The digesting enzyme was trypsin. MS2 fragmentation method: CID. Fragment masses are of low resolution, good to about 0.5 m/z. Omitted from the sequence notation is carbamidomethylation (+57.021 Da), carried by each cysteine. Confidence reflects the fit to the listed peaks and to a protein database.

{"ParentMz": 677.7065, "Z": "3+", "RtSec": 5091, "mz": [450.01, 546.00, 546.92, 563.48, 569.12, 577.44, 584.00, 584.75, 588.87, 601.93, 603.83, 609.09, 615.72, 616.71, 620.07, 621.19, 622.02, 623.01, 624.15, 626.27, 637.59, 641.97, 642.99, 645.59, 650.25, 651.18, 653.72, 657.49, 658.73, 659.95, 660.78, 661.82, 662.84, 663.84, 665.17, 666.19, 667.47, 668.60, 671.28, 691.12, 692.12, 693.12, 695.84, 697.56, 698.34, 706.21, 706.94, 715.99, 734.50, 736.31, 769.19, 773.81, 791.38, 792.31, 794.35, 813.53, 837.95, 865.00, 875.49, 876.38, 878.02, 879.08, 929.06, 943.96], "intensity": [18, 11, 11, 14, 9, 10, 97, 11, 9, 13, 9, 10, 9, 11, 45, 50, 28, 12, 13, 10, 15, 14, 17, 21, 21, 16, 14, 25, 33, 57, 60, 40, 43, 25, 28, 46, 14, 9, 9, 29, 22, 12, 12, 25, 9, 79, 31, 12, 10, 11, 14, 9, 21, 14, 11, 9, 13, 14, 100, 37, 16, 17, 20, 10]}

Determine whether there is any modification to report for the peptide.
Nope.

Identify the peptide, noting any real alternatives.
NKLDENLLITWAGIFQR [high, 98%]

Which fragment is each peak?
y3+	450.01
y5+	620.07
y6+	691.12
b12++	706.21
b14++	791.38
b15++	865.00
b16++	929.06

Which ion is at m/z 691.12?
m/z 691.12, ion y6+, the last 6 residues (AGIFQR), charge 1+.

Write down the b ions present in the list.
b12, b14, b15 and b16.

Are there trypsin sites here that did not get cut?
The count is 1, after K2.